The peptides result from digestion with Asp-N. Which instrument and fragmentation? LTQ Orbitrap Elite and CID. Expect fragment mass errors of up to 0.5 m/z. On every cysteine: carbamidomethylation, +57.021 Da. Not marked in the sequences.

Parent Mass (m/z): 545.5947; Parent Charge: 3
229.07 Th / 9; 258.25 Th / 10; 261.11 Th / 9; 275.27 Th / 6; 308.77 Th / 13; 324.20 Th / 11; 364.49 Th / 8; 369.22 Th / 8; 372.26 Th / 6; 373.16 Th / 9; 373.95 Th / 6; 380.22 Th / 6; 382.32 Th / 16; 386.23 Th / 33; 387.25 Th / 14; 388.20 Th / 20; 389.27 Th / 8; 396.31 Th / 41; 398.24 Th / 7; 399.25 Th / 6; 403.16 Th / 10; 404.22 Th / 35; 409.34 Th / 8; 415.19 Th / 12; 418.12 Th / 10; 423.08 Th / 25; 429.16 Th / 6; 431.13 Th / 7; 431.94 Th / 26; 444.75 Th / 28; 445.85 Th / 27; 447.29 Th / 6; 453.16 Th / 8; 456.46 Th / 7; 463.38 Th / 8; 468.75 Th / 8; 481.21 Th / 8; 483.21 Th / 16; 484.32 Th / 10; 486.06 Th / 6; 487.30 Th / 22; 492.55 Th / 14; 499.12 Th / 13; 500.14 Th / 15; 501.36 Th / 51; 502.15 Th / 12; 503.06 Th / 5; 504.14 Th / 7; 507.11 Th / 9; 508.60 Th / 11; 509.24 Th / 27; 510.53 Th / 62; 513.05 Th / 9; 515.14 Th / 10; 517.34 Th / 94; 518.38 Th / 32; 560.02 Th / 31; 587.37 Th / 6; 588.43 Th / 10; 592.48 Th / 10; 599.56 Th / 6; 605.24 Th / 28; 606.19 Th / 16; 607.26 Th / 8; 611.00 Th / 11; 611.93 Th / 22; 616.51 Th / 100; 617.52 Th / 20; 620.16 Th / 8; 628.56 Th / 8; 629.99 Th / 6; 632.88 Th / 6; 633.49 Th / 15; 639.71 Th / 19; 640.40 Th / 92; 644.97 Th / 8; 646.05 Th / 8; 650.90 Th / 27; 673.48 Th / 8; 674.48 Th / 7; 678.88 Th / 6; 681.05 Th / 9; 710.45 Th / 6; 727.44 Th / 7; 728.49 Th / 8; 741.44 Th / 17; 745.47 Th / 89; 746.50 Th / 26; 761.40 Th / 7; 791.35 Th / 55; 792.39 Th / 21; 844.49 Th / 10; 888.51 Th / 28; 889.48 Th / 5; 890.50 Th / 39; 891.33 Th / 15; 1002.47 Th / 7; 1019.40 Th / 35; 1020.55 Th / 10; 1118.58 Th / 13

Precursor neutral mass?
It is 1633.762 Da, since (m/z − 1.00728) × 3 gives that value.

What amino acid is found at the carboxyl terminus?
Lysine (K).

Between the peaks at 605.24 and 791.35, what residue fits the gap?
Measured gap 186.11 versus residue mass 186.08: a match to tryptophan (W).

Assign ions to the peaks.
y5 or b10^2+ 616.51
y4 517.34
y6 745.47
b8^2+ 510.53
b6 791.35
b8-H2O^2+ 501.36
b6^2+ 396.31
b7 890.50
b8 1019.40
y3 404.22
y3-H2O 386.23
y4 iso1 518.38
b9^2+ 560.02
b5 605.24
y6 iso1 746.50
y7^2+ 423.08
b6 iso1 792.39
b7 iso1 891.33
y5^2+ 308.77
b9 1118.58
y7 844.49
b8 iso1 1020.55
y6^2+ 373.16
b11^2+ 681.05
y6-H2O 727.44
y2 275.27

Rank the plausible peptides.
DPDNYWVEVIEQK
P(correct): 0.99
Close rivals: n/a

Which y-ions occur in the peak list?
y2, y3, y4, y5, y6 and y7.